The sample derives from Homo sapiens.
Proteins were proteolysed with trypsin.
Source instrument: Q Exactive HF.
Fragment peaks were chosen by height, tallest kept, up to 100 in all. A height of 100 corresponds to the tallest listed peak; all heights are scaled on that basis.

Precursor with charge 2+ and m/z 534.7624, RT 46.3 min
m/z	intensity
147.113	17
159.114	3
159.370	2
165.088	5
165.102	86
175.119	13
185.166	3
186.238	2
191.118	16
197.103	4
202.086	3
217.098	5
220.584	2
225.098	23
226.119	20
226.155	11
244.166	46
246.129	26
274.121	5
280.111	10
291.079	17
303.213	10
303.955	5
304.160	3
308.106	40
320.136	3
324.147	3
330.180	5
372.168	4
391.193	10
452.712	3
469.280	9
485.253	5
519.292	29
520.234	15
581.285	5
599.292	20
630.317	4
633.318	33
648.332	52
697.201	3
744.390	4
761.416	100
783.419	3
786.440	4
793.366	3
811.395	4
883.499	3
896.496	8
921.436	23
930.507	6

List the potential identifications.
1. FC(cam)LESERK (confidence 99%)

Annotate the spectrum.
y1 at 147.113 | a2 at 280.111 | y2 at 303.213 | b2 at 308.106 | y7-NH3 2+ at 452.712 | y4 at 519.292 | y5-H2O at 630.317 | y5 at 648.332 | y6-NH3 at 744.390 | y6 at 761.416 | y7 at 921.436

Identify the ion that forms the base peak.
The ion y6 gives the peak at m/z 761.416; it corresponds to the last 6 residues (LESERK), charge 1+.

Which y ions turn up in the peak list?
y1, y2, y4, y5, y6 and y7.

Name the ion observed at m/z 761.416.
Assignment for m/z 761.416: y6, i.e. the last 6 residues (LESERK), charge 1+.